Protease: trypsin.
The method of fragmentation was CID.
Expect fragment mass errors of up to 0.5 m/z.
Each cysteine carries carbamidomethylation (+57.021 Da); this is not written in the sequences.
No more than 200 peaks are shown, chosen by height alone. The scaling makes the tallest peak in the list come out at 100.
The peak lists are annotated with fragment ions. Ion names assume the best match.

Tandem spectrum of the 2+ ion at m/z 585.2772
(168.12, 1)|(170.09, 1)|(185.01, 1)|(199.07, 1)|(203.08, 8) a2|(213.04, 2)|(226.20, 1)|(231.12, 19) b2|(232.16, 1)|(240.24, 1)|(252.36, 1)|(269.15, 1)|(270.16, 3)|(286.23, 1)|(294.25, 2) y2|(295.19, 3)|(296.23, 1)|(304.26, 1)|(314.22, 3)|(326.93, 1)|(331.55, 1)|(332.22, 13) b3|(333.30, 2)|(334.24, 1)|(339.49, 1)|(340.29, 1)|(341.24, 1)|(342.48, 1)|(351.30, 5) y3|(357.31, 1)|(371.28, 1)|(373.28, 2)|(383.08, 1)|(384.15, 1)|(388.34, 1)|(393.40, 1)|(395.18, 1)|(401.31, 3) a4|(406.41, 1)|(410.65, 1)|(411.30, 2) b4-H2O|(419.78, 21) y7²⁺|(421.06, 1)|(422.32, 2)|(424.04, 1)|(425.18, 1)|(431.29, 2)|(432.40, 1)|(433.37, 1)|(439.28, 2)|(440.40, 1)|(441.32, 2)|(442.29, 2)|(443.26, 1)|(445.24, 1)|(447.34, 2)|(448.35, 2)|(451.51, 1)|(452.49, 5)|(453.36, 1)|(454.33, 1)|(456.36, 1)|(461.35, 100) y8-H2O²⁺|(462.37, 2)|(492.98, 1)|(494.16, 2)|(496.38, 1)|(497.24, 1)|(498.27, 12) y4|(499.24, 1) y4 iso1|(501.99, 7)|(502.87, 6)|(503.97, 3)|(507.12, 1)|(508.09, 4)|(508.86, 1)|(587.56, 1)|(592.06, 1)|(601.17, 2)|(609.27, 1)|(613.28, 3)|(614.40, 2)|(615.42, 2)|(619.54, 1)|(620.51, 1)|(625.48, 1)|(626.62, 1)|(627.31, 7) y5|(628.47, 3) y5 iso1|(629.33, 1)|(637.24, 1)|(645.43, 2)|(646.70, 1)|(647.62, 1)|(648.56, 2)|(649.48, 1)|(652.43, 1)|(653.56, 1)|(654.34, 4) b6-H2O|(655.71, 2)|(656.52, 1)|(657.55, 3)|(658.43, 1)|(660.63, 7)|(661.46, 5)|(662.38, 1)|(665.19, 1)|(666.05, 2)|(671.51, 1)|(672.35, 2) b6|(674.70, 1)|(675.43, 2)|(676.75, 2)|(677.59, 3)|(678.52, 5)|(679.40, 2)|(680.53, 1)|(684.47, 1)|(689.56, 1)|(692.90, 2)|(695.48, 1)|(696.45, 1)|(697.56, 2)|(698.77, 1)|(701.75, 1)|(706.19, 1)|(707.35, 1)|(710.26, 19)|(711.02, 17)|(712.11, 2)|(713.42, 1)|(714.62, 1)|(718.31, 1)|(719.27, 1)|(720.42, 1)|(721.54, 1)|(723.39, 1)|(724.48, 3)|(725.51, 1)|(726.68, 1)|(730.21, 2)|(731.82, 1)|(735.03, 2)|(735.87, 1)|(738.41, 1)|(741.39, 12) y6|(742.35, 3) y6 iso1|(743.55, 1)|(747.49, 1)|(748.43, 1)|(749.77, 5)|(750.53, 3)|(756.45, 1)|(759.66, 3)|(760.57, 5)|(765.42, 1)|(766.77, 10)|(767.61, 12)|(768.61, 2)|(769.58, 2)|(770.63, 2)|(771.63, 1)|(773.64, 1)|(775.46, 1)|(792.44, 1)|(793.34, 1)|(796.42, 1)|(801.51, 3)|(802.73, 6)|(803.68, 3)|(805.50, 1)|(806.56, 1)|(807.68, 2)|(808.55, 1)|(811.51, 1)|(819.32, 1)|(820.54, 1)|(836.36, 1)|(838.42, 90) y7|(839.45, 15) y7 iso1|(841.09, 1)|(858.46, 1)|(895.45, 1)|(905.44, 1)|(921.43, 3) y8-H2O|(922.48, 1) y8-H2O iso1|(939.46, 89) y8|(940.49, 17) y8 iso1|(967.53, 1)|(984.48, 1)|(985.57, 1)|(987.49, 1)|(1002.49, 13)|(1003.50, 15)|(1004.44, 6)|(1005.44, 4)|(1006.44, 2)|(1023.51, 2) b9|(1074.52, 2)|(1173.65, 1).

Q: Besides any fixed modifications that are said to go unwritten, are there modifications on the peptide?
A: None to report.

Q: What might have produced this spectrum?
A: TETPNEFGFK (prob. 0.99)

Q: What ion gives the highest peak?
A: m/z 461.35 is identified as y8-H2O²⁺, representing the last 8 residues (TPNEFGFK), charge 2+ after loss of water.

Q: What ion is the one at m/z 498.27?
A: The annotation at m/z 498.27 is y4, which stands for the last 4 residues (FGFK), charge 1+.

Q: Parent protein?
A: Phenol 2-monooxygenase (Bd2437, Q6MKF7, Bdellovibrio bacteriovorus), residues 29 to 38.

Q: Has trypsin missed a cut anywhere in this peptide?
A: None present.